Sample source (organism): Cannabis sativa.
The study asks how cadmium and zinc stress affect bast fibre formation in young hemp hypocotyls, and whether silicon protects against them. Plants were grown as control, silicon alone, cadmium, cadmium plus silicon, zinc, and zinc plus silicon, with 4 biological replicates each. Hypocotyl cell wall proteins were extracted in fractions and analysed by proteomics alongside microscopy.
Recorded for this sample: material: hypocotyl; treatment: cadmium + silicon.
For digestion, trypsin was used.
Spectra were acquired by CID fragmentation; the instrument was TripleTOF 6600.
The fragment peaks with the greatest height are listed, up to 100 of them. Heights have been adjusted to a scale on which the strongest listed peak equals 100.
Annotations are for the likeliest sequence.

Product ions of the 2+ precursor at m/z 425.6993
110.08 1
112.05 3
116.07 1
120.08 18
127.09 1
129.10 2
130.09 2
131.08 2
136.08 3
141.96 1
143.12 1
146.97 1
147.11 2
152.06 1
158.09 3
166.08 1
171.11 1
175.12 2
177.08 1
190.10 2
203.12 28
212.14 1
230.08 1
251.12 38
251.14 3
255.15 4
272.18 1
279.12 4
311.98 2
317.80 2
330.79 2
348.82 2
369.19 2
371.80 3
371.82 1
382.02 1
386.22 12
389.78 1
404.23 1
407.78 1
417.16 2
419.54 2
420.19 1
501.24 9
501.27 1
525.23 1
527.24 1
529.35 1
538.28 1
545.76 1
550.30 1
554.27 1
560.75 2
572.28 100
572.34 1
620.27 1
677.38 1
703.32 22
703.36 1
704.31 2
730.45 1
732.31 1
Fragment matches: 572.28 is y5, 251.12 is y4(2+), 703.32 is y6, 120.08 is imm. F, 386.22 is y3, 501.24 is y4, 255.15 is y2-NH3, 279.12 is b2, 158.09 is y1-NH3, 175.12 is y1, 369.19 is y3-NH3, 230.08 is internal DN, 272.18 is y2, 554.27 is y5-H2O
Sequence: FMADNPR
Posterior probability: 99%
Share of listed intensity explained: 68% | Cleavages seen: 6 of 6 | Precursor neutral mass: 849.384 Da | Order not shown by the fragments: none